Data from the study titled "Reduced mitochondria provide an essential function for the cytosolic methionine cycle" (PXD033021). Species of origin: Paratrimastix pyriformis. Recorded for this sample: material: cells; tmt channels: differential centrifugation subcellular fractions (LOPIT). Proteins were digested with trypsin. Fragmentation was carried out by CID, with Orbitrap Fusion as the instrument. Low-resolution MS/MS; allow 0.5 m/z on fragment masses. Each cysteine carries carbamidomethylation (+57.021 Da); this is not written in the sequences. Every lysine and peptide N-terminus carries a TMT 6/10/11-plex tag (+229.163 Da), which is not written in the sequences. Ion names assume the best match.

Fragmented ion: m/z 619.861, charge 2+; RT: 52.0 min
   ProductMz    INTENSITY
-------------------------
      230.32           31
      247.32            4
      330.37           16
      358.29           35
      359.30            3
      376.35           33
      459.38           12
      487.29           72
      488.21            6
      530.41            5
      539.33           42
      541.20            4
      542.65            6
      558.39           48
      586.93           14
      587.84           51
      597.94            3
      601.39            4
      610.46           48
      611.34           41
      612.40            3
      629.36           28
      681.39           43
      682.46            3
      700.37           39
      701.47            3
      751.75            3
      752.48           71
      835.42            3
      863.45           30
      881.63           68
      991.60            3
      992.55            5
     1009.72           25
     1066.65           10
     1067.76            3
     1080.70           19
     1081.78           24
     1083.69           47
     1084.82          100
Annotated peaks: 487.29 [b2], 752.48 [y5], 881.63 [y6], 558.39 [b3], 610.46 [y3], 681.39 [y4], 539.33 [y2], 700.37 [b5], 358.29 [b1], 376.35 [y1], 863.45 [b6], 629.36 [b4], 330.37 [a1], 459.38 [a2], 488.21 [b2 13C], 530.41 [a3], 601.39 [a4], 541.20 [b3-17], 835.42 [a6], 701.47 [b5 13C]
Possible sequences:
  QEAAAYK: 0.99
Modified residues: only the fixed ones
Molecular formula: C50[13C]8H93N11[15N]2O16
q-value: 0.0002
Protein: 40S ribosomal protein S6 (PAPYR_10162, A0ABQ8UC79)
Protein positions: 200-206
Protein's organism: Paratrimastix pyriformis
Neutral mass: 1237.707 Da